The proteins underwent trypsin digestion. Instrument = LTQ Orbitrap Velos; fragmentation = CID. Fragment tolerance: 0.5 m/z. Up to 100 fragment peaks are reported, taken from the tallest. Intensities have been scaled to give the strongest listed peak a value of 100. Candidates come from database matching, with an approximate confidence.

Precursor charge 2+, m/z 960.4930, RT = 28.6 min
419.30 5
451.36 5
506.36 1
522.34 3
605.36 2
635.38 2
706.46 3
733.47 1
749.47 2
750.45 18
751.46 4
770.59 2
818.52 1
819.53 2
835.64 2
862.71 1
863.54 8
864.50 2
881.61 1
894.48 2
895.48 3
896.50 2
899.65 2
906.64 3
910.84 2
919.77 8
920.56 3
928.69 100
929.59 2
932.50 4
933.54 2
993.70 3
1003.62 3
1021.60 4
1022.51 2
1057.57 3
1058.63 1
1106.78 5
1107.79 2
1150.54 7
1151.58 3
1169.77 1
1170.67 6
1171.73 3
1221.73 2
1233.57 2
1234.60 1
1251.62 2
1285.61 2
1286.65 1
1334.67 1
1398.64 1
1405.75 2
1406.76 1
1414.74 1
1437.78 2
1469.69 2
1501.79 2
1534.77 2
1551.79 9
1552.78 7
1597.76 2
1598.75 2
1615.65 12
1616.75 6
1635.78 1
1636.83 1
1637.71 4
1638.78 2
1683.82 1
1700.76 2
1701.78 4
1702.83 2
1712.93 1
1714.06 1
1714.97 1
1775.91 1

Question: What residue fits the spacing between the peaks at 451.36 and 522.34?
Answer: The gap equals 70.98 and corresponds to alanine (A), which has a residue mass of 71.04.

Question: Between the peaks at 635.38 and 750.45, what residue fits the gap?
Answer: They sit 115.07 apart, and that matches aspartate (D) (residue mass 115.03).

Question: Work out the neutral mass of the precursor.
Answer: The m/z less the proton mass (1.00728), all multiplied by 2, is 1918.971 Da.

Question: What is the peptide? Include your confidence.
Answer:
1) [iTRAQ8plex]-NSEDLSAETM[Oxidation]AK[iTRAQ8plex] (confidence 99%)

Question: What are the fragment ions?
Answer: 419.30 b1+, 451.36 y1+, 522.34 y2+, 635.38 b3+, 750.45 b4+, 770.59 y4+, 863.54 b5+, 864.50 b5+ isotope, 932.50 b6-H2O+, 1003.62 b7-H2O+, 1021.60 b7+, 1022.51 b7+ isotope, 1057.57 y7+, 1058.63 y7+ isotope, 1150.54 b8+, 1151.58 b8+ isotope, 1170.67 y8+, 1171.73 y8+ isotope, 1233.57 b9-H2O+, 1251.62 b9+, 1285.61 y9+, 1286.65 y9+ isotope, 1398.64 b10+, 1469.69 b11+

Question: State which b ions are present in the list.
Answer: b1, b3, b4, b5, b7, b8, b9, b10 and b11.

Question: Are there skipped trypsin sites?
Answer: There are none.

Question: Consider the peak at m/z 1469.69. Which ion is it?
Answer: The peak at m/z 1469.69 is assigned to b11+, which represents the first 11 residues (NSEDLSAETMA), charge 1+.